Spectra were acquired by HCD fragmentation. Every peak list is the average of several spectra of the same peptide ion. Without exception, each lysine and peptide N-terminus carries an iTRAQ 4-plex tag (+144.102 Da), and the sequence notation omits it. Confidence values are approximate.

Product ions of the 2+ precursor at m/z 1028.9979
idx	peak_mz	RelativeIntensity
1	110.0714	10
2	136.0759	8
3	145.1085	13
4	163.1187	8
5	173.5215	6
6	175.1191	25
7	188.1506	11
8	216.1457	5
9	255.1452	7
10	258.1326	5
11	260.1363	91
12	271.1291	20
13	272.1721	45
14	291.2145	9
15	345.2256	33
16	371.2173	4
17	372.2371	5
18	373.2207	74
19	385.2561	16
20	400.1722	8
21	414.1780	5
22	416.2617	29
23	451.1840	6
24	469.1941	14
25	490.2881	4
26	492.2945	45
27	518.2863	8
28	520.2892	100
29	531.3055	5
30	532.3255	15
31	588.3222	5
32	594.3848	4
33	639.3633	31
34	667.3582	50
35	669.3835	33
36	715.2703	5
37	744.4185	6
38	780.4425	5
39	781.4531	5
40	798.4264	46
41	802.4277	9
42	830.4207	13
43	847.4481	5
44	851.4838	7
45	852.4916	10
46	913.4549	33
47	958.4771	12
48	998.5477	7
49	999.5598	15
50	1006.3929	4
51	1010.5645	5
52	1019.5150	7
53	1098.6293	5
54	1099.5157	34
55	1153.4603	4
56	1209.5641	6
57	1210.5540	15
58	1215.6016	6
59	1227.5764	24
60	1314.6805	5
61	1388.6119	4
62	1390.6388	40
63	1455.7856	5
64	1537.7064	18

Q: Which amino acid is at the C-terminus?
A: The residue is arginine (R).

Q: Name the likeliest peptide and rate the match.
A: DIFFYQADDEHFIPR
Assignment confidence: near certain, 99%

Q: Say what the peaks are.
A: b3 at 520.2892, b1 at 260.1363, b2 at 373.2207, b4 at 667.3582, y6 at 798.4264, y2 at 272.1721, a3 at 492.2945, y11 at 1390.6388, y9 at 1099.5157, y7 at 913.4549, y5 at 669.3835, a2 at 345.2256, a4 at 639.3633, y1 at 175.1191, y10 at 1227.5764, y12 at 1537.7064, y3 at 385.2561, y10-NH3 at 1210.5540, y4 at 532.3255, b5 at 830.4207, tag ion at 145.1085, b6 at 958.4771, immonium H at 110.0714, a5 at 802.4277, immonium Y at 136.0759, y2-NH3 at 255.1452, y10-H2O at 1209.5641, int. EHF at 414.1780, b10 at 1388.6119

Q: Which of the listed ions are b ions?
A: b1, b2, b3, b4, b5, b6 and b10.

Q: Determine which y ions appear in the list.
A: y1, y2, y3, y4, y5, y6, y7, y9, y10, y11 and y12.

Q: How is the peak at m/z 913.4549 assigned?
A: m/z 913.4549 is assigned as y7, that is, the last 7 residues (DEHFIPR), charge 1+.